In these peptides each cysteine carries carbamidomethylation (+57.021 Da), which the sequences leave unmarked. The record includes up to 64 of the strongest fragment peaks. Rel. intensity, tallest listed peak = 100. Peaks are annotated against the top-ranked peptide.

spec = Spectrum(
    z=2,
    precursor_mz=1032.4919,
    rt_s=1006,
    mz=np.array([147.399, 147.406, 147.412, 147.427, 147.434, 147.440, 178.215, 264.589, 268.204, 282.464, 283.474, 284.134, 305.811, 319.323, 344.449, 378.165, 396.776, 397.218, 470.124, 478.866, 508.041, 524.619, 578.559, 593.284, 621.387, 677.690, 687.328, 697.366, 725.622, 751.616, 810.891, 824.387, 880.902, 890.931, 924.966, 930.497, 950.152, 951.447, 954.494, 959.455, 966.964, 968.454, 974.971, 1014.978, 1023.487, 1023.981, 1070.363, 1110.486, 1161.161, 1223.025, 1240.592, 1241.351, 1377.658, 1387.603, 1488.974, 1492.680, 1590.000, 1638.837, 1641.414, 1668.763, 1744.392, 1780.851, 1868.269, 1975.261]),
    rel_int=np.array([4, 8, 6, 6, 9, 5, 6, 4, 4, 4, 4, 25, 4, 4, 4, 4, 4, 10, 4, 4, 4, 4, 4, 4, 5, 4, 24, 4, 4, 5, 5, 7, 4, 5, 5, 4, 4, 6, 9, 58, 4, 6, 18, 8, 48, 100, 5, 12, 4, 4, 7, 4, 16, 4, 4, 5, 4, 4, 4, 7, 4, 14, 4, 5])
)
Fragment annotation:
mz,ion
284.134,y2
397.218,y3
687.328,b6
697.366,y6
810.891,y14²⁺
824.387,b7
890.931,b16²⁺
954.494,y8
959.455,b17²⁺
974.971,y17²⁺
1023.487,p-H2O²⁺
1023.981,p-NH3²⁺
1110.486,b10
1240.592,y11
1377.658,y12
1492.680,y13
1780.851,b16
Top hit: DTLNKDHGNDKESNVLHQ
Confidence: 0.99
Alternative assignments: none found
Modifications: none
Chemical formula: C84H134N28O33
Calculated monoisotopic mass: 2062.9668 Da
Precursor error: +1.2 ppm
Bonds covered: 10 of 17
Precursor neutral mass: 2062.969 Da
Order not fixed by the main ion series: T2-N4, G8-D10, K11-E12, S13-V15

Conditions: Experimental condition: run type: standard. Fragment ions were generated by HCD. No biological sample was used; the peptides were synthesised.